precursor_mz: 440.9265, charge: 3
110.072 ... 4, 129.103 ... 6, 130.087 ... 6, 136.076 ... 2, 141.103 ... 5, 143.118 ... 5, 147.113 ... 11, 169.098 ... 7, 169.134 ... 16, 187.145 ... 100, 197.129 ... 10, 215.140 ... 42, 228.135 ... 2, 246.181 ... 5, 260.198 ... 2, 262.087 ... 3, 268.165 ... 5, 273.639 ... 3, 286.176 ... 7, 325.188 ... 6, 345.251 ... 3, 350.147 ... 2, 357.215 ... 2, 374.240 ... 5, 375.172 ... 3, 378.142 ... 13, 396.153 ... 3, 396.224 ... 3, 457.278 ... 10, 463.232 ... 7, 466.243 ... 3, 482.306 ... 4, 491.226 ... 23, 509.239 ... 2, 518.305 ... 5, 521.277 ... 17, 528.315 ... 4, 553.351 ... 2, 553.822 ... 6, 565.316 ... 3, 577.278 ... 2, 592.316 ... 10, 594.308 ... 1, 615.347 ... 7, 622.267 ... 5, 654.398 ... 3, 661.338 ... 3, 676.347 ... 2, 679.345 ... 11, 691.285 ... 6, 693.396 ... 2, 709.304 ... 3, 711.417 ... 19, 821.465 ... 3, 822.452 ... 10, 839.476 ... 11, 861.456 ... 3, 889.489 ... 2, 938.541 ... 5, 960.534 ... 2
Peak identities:
147.11 → y1
246.18 → y2
345.25 → y3
553.35 → y5
654.40 → y6
711.42 → y7
938.54 → y9
518.31 → y10++
553.82 → y11++
215.14 → b2
286.18 → b3
482.31 → b5
839.48 → b9
129.10 → y1-H2O
130.09 → y1-NH3
693.40 → y7-H2O
197.13 → b2-H2O
268.17 → b3-H2O
821.47 → b9-H2O
822.45 → b9-NH3
187.15 → a2
141.10 → internal AP-CO
169.10 → internal AP
228.14 → internal VQ
325.19 → internal PVQ
396.22 → internal APVQ
110.07 → immonium H
Sequence: TLAPVQGTAHVVK [0.99]
Calculated monoisotopic mass: 1319.7561 Da; Mass error: +1.2 ppm; Intensity explained: 61%; Backbone bonds with an ion: 11 of 12; Precursor neutral mass: 1319.758 Da; Order taken from the database: T1-L2
Looks chimeric with: EEHLMSAM[Oxidation]NIK/3 at m/z 440.21, with y2 260.20, y3 374.24, b3 396.15, b4 509.24, y4 521.28, y5 592.32, y6 679.35

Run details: Sample species: Homo sapiens. Fragmentation type: HCD.